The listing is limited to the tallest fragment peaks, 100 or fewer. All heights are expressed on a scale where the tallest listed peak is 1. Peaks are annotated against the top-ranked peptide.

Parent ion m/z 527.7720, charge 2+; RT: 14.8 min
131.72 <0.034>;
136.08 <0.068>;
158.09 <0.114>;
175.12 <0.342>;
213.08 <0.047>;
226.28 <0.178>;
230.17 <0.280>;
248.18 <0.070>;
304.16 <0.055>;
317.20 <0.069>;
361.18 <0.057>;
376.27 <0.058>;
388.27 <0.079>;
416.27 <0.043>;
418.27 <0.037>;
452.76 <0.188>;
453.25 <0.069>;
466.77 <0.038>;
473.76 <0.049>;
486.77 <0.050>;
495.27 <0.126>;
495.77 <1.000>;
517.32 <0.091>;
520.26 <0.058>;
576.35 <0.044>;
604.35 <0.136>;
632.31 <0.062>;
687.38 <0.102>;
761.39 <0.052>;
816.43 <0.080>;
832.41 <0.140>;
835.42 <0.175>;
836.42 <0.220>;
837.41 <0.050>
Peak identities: precursor-CH4SO 2+ at 495.77 | y(1) at 175.12 | cleaved tag at 230.17 | b(4) at 604.35 | y(1)-NH3 at 158.09 | b(5)-CH4SO at 687.38 | b(3) at 517.32 | a(2) at 388.27 | b(1) at 317.20 | y(2) at 304.16 | a(4) at 576.35 | b(2) at 416.27
Proposed sequence: [+229.1629]-SVTSM[+15.9949]ER
Assignment confidence: 0.99
Could also be: none in contention
Mods: a TMT 6/10/11-plex tag on the N-terminus and oxidation on M5; Formula: C39[13C]4H76N11[15N]O16S; Monoisotopic mass: 1053.5327 Da; From protein: Tyrosine-protein kinase Fer (FER, P16591); Organism: Homo sapiens; Observed mass: 1053.529 Da; Stretches of unproven order: none

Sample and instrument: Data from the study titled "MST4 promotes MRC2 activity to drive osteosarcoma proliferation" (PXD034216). Species: Homo sapiens. Enzymatic digestion was performed using trypsin. Instrument and fragmentation method: Orbitrap Fusion, HCD.